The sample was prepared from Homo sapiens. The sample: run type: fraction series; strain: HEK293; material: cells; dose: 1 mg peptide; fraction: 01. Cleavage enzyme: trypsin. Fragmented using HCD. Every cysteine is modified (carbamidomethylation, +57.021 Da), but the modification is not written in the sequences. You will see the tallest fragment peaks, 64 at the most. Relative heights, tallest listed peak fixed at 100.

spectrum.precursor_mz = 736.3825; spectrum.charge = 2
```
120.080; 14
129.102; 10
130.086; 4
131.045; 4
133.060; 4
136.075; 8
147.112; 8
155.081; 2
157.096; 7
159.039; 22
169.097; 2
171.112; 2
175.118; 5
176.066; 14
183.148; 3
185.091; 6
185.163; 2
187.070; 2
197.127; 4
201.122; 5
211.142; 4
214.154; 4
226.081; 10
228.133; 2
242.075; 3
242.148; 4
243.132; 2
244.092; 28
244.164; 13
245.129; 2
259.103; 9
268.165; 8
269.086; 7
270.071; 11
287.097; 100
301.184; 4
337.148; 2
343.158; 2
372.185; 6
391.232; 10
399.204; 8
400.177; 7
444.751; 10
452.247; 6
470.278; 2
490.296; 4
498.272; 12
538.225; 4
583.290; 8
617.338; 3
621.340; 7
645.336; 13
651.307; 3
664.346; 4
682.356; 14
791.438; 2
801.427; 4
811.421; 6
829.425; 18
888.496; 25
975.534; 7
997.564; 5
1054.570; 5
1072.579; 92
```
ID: (+43.01)-DQIPSPGLMVFPK
Estimated confidence: 99%
Alternatives: none
Modifications: carbamylation on the N-terminus | Formula: C67H106N16O19S | Calculated monoisotopic mass: 1470.7541 Da | Error: -2.5 ppm | Intensity explained: 74% | Taxon: Homo sapiens
Annotated peaks:
```
120.080; 14 immonium F
129.102; 10 y1-H2O
130.086; 4 y1-NH3
131.045; 4 a1
133.060; 4 none
136.075; 8 none
147.112; 8 y1
155.081; 2 PG internal
157.096; 7 PS-CO internal
159.039; 22 b1
169.097; 2 none
171.112; 2 GL internal
175.118; 5 none
176.066; 14 none
183.148; 3 IP-CO internal
185.091; 6 PS internal
185.163; 2 none
187.070; 2 none
197.127; 4 none
201.122; 5 none
211.142; 4 IP internal
214.154; 4 QI-CO internal
226.081; 10 none
228.133; 2 none
242.075; 3 none
242.148; 4 QI internal
243.132; 2 none
244.092; 28 none
244.164; 13 y2
245.129; 2 LM internal
259.103; 9 a2
268.165; 8 PGL internal
269.086; 7 b2-H2O
270.071; 11 b2-NH3
287.097; 100 b2
301.184; 4 none
337.148; 2 none
343.158; 2 none
372.185; 6 a3
391.232; 10 y3
399.204; 8 PGLM internal
400.177; 7 b3
444.751; 10 y8²⁺
452.247; 6 PSPGL internal
470.278; 2 none
490.296; 4 y4
498.272; 12 PGLMV internal
538.225; 4 none
583.290; 8 PSPGLM internal
617.338; 3 none
621.340; 7 y5
645.336; 13 PGLMVF internal
651.307; 3 none
664.346; 4 none
682.356; 14 none
791.438; 2 y7
801.427; 4 none
811.421; 6 none
829.425; 18 none
888.496; 25 y8
975.534; 7 y9
997.564; 5 none
1054.570; 5 y10-H2O
1072.579; 92 y10
```